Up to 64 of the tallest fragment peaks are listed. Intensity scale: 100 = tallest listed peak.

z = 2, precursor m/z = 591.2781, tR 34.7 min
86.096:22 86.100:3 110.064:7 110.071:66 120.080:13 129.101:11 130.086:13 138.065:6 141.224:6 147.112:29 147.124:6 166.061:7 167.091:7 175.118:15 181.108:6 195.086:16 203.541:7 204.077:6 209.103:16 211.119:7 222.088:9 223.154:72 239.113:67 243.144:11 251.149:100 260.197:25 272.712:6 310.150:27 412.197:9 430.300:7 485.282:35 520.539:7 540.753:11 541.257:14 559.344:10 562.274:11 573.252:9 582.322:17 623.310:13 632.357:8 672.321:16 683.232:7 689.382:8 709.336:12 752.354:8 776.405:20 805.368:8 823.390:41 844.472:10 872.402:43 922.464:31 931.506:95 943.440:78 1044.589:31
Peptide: THAYFSWNR, 99%
Matched intensity: 32%
Bonds covered: 6 of 8
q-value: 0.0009
Stretches of unproven order: S6-N8
Ion assignments:
86.096 22 unknown
86.100 3 unknown
110.064 7 unknown
110.071 66 immonium H
120.080 13 immonium F
129.101 11 unknown
130.086 13 unknown
138.065 6 unknown
141.224 6 unknown
147.112 29 unknown
147.124 6 unknown
166.061 7 unknown
167.091 7 unknown
175.118 15 y1
181.108 6 unknown
195.086 16 unknown
203.541 7 unknown
204.077 6 unknown
209.103 16 unknown
211.119 7 a2
222.088 9 unknown
223.154 72 unknown
239.113 67 b2
243.144 11 unknown
251.149 100 unknown
260.197 25 unknown
272.712 6 unknown
310.150 27 b3
412.197 9 unknown
430.300 7 unknown
485.282 35 unknown
520.539 7 unknown
540.753 11 y8 2+
541.257 14 y8 2+ M+1
559.344 10 unknown
562.274 11 y4
573.252 9 unknown
582.322 17 unknown
623.310 13 unknown
632.357 8 unknown
672.321 16 unknown
683.232 7 unknown
689.382 8 unknown
709.336 12 y5
752.354 8 unknown
776.405 20 unknown
805.368 8 unknown
823.390 41 unknown
844.472 10 unknown
872.402 43 y6
922.464 31 unknown
931.506 95 unknown
943.440 78 y7
1044.589 31 unknown
Likely interfering peptide: HLSGLDEAVIK/2 at m/z 591.33, with 147.112: y1; 251.149: b2; 260.197: y2; 430.300: y4; 559.344: y5; 623.310: b6; 752.354: b7; 823.390: b8; 844.472: y8; 922.464: b9; 931.506: y9; 1044.589: y10

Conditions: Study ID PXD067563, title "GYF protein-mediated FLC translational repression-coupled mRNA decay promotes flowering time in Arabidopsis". The sample originates from Arabidopsis thaliana. GFP-Trap immunoprecipitation followed by mass spectrometry was used to identify proteins interacting with the GYF1 protein, which regulates FLC mRNA decay and translation and thereby flowering time in Arabidopsis. One-week-old gyf-1 seedlings complemented with pGYF1-GYF1-GFP were compared with wild-type seedlings lacking the GFP fusion, which served as a background control. Experimental condition: material: seedlings; time: 1 week old; genotype: wild type; treatment: GFP-Trap pull-down; extract: GFP-Trap immunoprecipitate, on-bead digest. Digestion was done with trypsin. Run on Orbitrap Eclipse, fragmented with HCD.